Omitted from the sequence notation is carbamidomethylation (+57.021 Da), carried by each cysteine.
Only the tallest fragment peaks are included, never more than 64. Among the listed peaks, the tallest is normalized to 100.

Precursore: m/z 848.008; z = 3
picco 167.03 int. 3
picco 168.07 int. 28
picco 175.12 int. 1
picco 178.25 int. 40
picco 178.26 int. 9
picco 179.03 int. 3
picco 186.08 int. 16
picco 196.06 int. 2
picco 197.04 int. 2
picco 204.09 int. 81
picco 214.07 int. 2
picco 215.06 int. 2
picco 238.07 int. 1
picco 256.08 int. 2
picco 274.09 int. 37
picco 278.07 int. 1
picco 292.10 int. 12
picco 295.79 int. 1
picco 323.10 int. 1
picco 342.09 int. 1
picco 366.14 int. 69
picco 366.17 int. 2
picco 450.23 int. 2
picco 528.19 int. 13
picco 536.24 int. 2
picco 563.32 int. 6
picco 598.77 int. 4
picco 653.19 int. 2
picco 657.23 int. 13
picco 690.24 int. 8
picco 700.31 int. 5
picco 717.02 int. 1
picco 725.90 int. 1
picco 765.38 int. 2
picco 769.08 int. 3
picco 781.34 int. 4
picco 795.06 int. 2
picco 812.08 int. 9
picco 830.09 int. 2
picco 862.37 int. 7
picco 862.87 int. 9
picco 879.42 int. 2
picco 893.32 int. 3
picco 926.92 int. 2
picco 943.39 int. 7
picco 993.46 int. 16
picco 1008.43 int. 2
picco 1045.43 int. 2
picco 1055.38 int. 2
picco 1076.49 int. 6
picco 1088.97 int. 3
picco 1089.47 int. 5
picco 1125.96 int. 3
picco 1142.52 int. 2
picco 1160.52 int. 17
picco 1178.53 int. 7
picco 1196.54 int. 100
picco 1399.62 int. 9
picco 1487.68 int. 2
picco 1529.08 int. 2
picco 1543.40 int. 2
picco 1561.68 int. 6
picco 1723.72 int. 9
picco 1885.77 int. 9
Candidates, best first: {"N[Glycan:HexNAc3Hex4NeuAc1]NSDISSTR": "90%"}
Modifications: an N-glycan of composition HexNAc3Hex4NeuAc1 on N1; Formula: C96H160N18O61; Species: Homo sapiens; Precursor neutral mass: 2541.002 Da; Order not fixed by the main ion series: S3-D4, S6-T8
Ion assignments: y1 = 175.12 | y4 = 450.23 | y5 = 563.32 | y7 = 765.38 | y8 = 879.42 | HexNAc-2H2O oxonium = 168.07 | HexNAc-H2O oxonium = 186.08 | HexNAc oxonium = 204.09 | NeuAc-H2O oxonium = 274.09 | NeuAc oxonium = 292.10 | HexHexNAc oxonium = 366.14 | Hex2HexNAc oxonium = 528.19 | Y1^2+ = 598.77 | HexHexNAcNeuAc oxonium = 657.23 | Y2^2+ = 700.31 | Y3^2+ = 781.34 | Y4^2+ = 862.37 | Y5^2+ = 943.39 | Y0 = 993.46 | Y1 = 1196.54 | Y2 = 1399.62 | Y3 = 1561.68 | Y4 = 1723.72 | Y5 = 1885.77 | Y4^2+ isotope = 862.87

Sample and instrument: Biological source: Homo sapiens. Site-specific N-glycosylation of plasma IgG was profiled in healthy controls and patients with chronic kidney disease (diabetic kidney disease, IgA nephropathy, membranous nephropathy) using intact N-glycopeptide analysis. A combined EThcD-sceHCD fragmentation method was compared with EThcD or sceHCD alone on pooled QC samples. Conditions of this sample: material: blood plasma IgG; clinical group: healthy control. Digestion enzyme: trypsin. The measurements used Orbitrap Fusion Lumos as the mass spectrometer and HCD for fragmentation.